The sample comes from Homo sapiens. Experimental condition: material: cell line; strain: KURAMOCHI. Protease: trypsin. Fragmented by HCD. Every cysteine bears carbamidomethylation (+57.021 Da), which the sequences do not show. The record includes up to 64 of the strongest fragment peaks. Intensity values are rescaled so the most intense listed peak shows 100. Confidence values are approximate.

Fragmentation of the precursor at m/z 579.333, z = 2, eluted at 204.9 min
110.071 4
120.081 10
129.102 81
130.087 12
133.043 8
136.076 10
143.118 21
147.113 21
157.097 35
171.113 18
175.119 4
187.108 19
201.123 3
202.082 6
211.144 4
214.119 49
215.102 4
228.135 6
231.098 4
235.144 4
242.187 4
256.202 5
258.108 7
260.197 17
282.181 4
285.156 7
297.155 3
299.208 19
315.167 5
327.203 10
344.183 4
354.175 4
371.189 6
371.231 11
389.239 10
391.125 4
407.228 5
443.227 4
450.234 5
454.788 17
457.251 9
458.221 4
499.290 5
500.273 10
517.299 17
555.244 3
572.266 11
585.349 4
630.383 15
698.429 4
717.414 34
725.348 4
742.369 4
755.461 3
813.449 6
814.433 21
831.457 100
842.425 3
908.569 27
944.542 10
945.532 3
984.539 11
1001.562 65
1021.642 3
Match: (carb)-LGINSLQELK [99%]
Formula: C50H88N14O17
Calculated mass: 1156.6452 Da
Species: Homo sapiens
Precursor neutral mass: 1156.651 Da
Residues the ladder does not order: none
Interpreted peaks: a1 = 129.102 | y1-NH3 = 130.087 | internal GI-CO = 143.118 | y1 = 147.113 | b1 = 157.097 | internal GI = 171.113 | internal SL = 201.123 | internal NS = 202.082 | b2 = 214.119 | internal IN = 228.135 | y2-H2O = 242.187 | internal QE = 258.108 | y2 = 260.197 | internal GIN = 285.156 | internal INS-H2O = 297.155 | a3 = 299.208 | internal INS = 315.167 | b3 = 327.203 | internal LQE = 371.189 | y3-H2O = 371.231 | y3 = 389.239 | y7-H2O(2+) = 407.228 | internal NSLQ = 443.227 | y4-H2O = 499.290 | y4-NH3 = 500.273 | y4 = 517.299 | y5 = 630.383 | y6 = 717.414 | y7-H2O = 813.449 | y7-NH3 = 814.433 | y7 = 831.457 | y8 = 944.542 | y9-NH3 = 984.539 | y9 = 1001.562